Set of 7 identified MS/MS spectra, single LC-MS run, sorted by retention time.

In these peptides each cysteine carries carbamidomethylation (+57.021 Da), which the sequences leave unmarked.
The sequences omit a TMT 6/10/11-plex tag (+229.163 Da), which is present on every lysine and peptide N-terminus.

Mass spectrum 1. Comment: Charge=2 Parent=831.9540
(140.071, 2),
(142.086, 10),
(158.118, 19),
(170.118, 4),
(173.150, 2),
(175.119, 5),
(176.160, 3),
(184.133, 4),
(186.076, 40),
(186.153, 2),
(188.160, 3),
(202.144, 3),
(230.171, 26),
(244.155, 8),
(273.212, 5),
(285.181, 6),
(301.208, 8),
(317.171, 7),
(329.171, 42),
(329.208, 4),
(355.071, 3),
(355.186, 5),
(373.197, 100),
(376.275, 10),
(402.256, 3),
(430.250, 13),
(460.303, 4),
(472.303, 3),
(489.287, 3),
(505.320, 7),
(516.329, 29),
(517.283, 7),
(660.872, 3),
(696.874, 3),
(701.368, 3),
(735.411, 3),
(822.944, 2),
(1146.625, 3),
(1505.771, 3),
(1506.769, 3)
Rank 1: AESPSVQTEEK (99%)
Formula: C65[13C]8H121N15[15N]2O26; Calculated mass: 1661.8878 Da; Matched intensity: 23%; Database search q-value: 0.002
Fragment annotation: 376.275 = y1 | 505.320 = y2 | 735.411 = y4 | 1146.625 = y8 | 301.208 = b1 | 430.250 = b2 | 517.283 = b3 | 701.368 = b5 | 273.212 = a1 | 402.256 = a2 | 489.287 = a3 | 822.944 = p-H2O++ | 230.171 = intact tag

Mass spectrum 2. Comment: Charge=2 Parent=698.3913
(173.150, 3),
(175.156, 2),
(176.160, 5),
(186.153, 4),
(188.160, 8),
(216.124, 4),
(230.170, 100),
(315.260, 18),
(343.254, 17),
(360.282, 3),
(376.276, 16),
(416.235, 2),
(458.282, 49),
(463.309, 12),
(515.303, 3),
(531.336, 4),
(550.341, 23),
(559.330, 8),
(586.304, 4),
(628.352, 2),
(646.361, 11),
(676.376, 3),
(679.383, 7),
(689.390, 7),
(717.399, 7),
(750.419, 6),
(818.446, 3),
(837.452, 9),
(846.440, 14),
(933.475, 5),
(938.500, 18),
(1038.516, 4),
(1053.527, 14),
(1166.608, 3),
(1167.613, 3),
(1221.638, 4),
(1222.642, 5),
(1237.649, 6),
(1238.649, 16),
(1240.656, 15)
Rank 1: IDTSAESSK (99%)
Formula: C53[13C]8H104N12[15N]2O22; Calculated mass: 1394.7659 Da; Matched intensity: 78%; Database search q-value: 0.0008
Fragment annotation: 376.276 = y1 | 463.309 = y2 | 550.341 = y3 | 679.383 = y4 | 750.419 = y5 | 837.452 = y6 | 938.500 = y7 | 1053.527 = y8 | 343.254 = b1 | 458.282 = b2 | 559.330 = b3 | 646.361 = b4 | 717.399 = b5 | 846.440 = b6 | 933.475 = b7 | 628.352 = b4-H2O | 315.260 = a1 | 531.336 = a3 | 818.446 = a6 | 689.390 = p-H2O++ | 230.170 = intact tag

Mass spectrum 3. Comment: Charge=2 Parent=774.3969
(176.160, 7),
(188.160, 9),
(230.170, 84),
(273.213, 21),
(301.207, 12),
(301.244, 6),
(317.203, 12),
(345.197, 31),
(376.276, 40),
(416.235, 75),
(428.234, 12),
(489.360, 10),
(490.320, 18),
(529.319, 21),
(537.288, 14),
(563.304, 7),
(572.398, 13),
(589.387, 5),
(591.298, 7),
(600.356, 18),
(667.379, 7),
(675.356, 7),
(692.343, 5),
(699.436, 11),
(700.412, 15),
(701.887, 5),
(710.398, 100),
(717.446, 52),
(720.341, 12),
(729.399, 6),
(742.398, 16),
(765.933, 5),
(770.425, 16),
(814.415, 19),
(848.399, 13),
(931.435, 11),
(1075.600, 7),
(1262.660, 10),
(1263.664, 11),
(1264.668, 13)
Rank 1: DM[+15.9949]YEQM[+15.9949]LK (90%)
Formula: C61[13C]8H112N12[15N]2O21S2; Calculated mass: 1546.7777 Da; Matched intensity: 33%; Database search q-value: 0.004
Fragment annotation: 376.276 = y1 | 489.360 = y2 | 345.197 = b1 | 572.398 = y3-CH4SO | 428.234 = b2-CH4SO | 591.298 = b3-CH4SO | 720.341 = b4-CH4SO | 848.399 = b5-CH4SO | 317.203 = a1 | 742.398 = p-CH4SO++ | 230.170 = intact tag

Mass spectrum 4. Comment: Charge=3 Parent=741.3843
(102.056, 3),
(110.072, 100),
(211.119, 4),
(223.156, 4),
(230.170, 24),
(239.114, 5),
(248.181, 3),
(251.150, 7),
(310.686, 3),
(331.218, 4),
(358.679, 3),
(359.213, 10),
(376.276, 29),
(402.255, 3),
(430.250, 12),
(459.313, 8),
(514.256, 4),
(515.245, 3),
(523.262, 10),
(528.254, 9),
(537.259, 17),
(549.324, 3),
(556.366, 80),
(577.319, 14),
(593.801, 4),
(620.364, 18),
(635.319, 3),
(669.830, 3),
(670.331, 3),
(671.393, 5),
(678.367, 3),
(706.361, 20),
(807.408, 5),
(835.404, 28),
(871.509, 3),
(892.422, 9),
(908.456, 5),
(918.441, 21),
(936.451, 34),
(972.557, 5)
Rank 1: EAFEETHLTSLDPM[+15.9949]K (99%)
Formula: C92[13C]8H158N20[15N]2O32S; Calculated mass: 2221.1342 Da; Matched intensity: 93%; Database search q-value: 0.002
Fragment annotation: 376.276 = y1 | 620.364 = y3 | 310.686 = y3++ | 359.213 = b1 | 430.250 = b2 | 577.319 = b3 | 706.361 = b4 | 835.404 = b5 | 936.451 = b6 | 537.259 = b7++ | 593.801 = b8++ | 459.313 = y2-CH4SO | 556.366 = y3-CH4SO | 671.393 = y4-CH4SO | 871.509 = y6-CH4SO | 972.557 = y7-CH4SO | 918.441 = b6-H2O | 528.254 = b7-H2O++ | 635.319 = b9-H2O++ | 331.218 = a1 | 402.255 = a2 | 549.324 = a3 | 678.367 = a4 | 807.408 = a5 | 908.456 = a6 | 211.119 = internal TH-CO | 223.156 = internal HL-CO | 239.114 = internal TH | 251.150 = internal HL | 102.056 = Imm-E | 110.072 = Imm-H | 230.170 = intact tag

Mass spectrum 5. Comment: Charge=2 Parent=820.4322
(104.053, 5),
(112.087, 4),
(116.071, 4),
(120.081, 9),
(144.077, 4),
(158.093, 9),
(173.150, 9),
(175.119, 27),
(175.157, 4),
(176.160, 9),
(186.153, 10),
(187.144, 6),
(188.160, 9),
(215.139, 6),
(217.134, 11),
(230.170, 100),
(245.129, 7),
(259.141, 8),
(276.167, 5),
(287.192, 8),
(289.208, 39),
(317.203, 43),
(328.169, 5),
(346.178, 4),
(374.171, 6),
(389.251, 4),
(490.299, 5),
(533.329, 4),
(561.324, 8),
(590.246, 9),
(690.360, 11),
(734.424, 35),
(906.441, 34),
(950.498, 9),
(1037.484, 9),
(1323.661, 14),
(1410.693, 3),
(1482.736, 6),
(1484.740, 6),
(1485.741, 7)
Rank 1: SPFETDMLTLTR (99%)
Formula: C69[13C]4H119N16[15N]O23S; Calculated mass: 1638.8490 Da; Matched intensity: 85%; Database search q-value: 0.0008
Fragment annotation: 175.119 = y1 | 276.167 = y2 | 389.251 = y3 | 490.299 = y4 | 734.424 = y6 | 950.498 = y8 | 1323.661 = y11 | 317.203 = b1 | 561.324 = b3 | 690.360 = b4 | 906.441 = b6 | 1037.484 = b7 | 158.093 = y1-NH3 | 259.141 = y2-NH3 | 289.208 = a1 | 533.329 = a3 | 187.144 = internal LT-CO | 215.139 = internal LT | 217.134 = internal PF-CO | 245.129 = internal PF | 328.169 = internal MLT-H2O | 346.178 = internal MLT | 374.171 = internal PFE | 590.246 = internal PFETD | 104.053 = Imm-M | 112.087 = Imm-R-NH3 | 120.081 = Imm-F | 230.170 = intact tag

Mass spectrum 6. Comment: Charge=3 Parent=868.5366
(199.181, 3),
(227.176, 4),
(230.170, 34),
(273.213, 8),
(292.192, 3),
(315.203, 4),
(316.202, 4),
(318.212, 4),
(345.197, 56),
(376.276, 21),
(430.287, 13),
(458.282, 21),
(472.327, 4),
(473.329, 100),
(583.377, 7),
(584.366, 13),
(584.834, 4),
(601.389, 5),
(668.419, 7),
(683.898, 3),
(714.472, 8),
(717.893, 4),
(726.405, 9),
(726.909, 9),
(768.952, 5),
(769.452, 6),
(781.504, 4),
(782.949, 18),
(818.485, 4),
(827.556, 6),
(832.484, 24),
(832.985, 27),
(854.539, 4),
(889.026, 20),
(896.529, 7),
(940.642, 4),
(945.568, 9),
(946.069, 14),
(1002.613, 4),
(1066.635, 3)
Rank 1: DIPLLDRDNIGLVLLLQPK (99%)
Formula: C114[13C]8H209N27[15N]2O32; Calculated mass: 2602.5828 Da; Matched intensity: 89%; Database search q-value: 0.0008
Fragment annotation: 376.276 = y1 | 473.329 = y2 | 601.389 = y3 | 714.472 = y4 | 827.556 = y5 | 940.642 = y6 | 854.539 = y13++ | 345.197 = b1 | 458.282 = b2 | 668.419 = b4 | 781.504 = b5 | 896.529 = b6 | 726.405 = b11++ | 782.949 = b12++ | 832.484 = b13++ | 889.026 = b14++ | 945.568 = b15++ | 583.377 = y3-H2O | 584.366 = y3-NH3 | 717.893 = b11-NH3++ | 430.287 = a2 | 199.181 = internal LL-CO | 227.176 = internal LL | 230.170 = intact tag | 726.909 = b11++ 13C | 832.985 = b13++ 13C | 946.069 = b15++ 13C

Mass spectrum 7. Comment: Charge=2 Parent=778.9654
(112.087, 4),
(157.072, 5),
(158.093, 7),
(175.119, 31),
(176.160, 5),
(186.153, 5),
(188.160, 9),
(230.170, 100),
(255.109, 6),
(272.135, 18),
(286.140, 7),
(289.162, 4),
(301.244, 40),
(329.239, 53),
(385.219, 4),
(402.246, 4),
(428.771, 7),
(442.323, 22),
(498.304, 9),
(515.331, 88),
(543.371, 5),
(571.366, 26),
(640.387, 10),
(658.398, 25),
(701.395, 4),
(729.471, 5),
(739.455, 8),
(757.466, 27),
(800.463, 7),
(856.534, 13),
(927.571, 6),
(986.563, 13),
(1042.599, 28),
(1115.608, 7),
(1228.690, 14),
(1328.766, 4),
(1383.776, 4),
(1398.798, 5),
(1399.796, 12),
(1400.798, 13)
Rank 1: VLESVVADLLNR (99%)
Formula: C66[13C]4H122N17[15N]O21; Calculated mass: 1555.9136 Da; Matched intensity: 89%; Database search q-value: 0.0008
Fragment annotation: 175.119 = y1 | 289.162 = y2 | 402.246 = y3 | 515.331 = y4 | 701.395 = y6 | 800.463 = y7 | 986.563 = y9 | 1115.608 = y10 | 1228.690 = y11 | 329.239 = b1 | 442.323 = b2 | 571.366 = b3 | 658.398 = b4 | 757.466 = b5 | 856.534 = b6 | 927.571 = b7 | 1042.599 = b8 | 158.093 = y1-NH3 | 272.135 = y2-NH3 | 385.219 = y3-NH3 | 498.304 = y4-NH3 | 640.387 = b4-H2O | 739.455 = b5-H2O | 301.244 = a1 | 543.371 = a3 | 729.471 = a5 | 286.140 = internal VAD | 112.087 = Imm-R-NH3 | 230.170 = intact tag

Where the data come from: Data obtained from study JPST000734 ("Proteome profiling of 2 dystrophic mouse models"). Derived from Mus musculus. The sample: strain: C57BL/6 background; material: tibialis anterior muscle; health: mixed: healthy and Duchenne muscular dystrophy models; time: 16 weeks of age; multiplexed genotypes: wild type, mdx, mdx52 (3 mice each); fraction: IEF fraction 36. Digest: trypsin. Mass spectrometer: Q Exactive. Fragmentation method: HCD.